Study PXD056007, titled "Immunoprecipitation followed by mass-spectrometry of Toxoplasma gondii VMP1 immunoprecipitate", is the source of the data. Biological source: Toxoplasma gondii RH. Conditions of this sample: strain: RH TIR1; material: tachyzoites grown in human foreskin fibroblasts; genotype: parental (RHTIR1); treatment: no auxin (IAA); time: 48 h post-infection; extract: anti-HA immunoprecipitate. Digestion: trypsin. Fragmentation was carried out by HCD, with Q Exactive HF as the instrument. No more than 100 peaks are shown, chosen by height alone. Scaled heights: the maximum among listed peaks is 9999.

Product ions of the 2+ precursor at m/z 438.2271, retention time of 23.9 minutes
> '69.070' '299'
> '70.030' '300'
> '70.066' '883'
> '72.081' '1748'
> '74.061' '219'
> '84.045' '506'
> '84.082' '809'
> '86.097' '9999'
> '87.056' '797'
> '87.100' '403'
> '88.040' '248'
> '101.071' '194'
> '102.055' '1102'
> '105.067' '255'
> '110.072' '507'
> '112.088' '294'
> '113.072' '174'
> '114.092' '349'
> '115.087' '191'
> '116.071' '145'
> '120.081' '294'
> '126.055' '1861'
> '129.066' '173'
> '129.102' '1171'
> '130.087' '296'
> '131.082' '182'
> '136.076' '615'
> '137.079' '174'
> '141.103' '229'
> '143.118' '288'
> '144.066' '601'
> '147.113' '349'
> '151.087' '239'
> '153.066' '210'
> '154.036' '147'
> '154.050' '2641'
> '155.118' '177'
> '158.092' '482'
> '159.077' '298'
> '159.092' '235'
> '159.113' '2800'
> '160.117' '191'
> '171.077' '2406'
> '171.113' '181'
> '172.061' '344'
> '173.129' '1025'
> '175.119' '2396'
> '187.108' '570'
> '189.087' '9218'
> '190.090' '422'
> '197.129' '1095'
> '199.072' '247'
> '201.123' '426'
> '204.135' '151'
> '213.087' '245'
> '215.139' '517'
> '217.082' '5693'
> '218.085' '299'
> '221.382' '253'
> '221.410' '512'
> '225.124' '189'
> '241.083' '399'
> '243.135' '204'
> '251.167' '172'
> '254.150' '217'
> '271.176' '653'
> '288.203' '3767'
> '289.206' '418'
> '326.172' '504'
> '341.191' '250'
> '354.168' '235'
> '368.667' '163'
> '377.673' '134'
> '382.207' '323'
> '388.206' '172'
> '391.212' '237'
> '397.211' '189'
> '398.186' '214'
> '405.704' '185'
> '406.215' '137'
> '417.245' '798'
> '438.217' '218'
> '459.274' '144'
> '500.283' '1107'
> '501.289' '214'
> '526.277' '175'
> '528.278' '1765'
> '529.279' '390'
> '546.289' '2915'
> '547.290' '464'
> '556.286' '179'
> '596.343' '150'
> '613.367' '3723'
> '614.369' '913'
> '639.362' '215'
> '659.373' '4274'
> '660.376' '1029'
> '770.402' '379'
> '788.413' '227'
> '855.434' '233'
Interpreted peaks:
ion	m/z
y1 +R	175.119
y2 +L	288.203
y3 +E	417.245
y4 +T[Formyl]	546.289
y5 +I	659.373
y6 +E	788.413
b2 +SE	217.082
y1-NH3	158.092
y2-NH3	271.176
y4-H2O	528.278
y6-H2O	770.402
b2-H2O	199.072
a2	189.087
int EI-CO	215.139
int EI-H2O	225.124
int EI	243.135
imm. E-H2O	84.045
imm. L/I	86.097
imm. E	102.055
imm. R-NH3	112.088
imm. L/I+i	87.100
a2+i	190.090
b2+i	218.085
y2+i	289.206
y4-H2O+i	529.279
y4+i	547.290
y5+i	660.376
Match: SEIT[Formyl]ELR
How sure: 90%
Also possible: none found
Mass error: +0.0 ppm | Bonds covered: 6 of 6 | Residues the ladder does not order: none